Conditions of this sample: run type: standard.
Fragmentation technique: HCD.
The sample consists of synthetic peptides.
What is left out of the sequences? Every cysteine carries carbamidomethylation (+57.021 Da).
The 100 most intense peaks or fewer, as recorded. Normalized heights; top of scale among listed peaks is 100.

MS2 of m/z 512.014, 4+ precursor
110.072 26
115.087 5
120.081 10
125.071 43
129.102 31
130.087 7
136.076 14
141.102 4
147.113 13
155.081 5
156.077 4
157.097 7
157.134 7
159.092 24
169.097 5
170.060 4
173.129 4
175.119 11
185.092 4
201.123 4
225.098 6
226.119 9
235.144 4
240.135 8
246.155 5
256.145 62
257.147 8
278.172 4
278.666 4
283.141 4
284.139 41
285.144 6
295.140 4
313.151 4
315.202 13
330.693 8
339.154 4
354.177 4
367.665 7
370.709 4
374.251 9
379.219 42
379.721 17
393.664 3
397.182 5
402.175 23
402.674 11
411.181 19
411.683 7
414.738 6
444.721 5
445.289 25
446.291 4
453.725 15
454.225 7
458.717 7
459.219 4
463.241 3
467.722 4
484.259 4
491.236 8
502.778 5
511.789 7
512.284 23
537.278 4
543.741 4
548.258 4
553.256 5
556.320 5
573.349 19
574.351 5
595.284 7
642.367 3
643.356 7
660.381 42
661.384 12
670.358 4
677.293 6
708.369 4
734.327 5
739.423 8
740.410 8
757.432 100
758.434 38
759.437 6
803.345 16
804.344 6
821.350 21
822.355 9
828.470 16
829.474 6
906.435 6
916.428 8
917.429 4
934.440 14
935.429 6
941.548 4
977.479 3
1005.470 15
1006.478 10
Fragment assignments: 110.072 -> H immonium | 141.102 -> int AP-CO | 157.097 -> int PS-CO | 159.092 -> W immonium | 169.097 -> int AP | 173.129 -> int SL-CO | 175.119 -> y1 | 185.092 -> int PS | 201.123 -> int SL | 226.119 -> int PQ | 246.155 -> y2 | 256.145 -> a2 | 257.147 -> a2+i | 278.666 -> y5-NH3^2 | 283.141 -> int PQG | 284.139 -> b2 | 285.144 -> b2+i | 295.140 -> int PSQ-H2O | 313.151 -> int PSQ | 330.693 -> y6^2 | 354.177 -> int PQGA | 370.709 -> y7-NH3^2 | 374.251 -> y3 | 379.219 -> y7^2 | 379.721 -> y7^2+i | 414.738 -> y8^2 | 445.289 -> y4 | 446.291 -> y4+i | 491.236 -> b4-H2O | 512.284 -> int PSQAK | 543.741 -> b11-H2O^2 | 548.258 -> b5-H2O | 556.320 -> y5-NH3 | 573.349 -> y5 | 574.351 -> y5+i | 642.367 -> y6-H2O | 643.356 -> y6-NH3 | 660.381 -> y6 | 661.384 -> y6+i | 739.423 -> y7-H2O | 740.410 -> y7-NH3 | 757.432 -> y7 | 758.434 -> y7+i | 759.437 -> y7+2i | 828.470 -> y8 | 829.474 -> y8+i | 941.548 -> y9
First choice: PWPQGAHGEGSLAPSQAKAR
Chance of being right: 99%
PTMs: none
Formula: C89H137N29O27
Intensity explained: 59%
Bonds covered: 10 of 19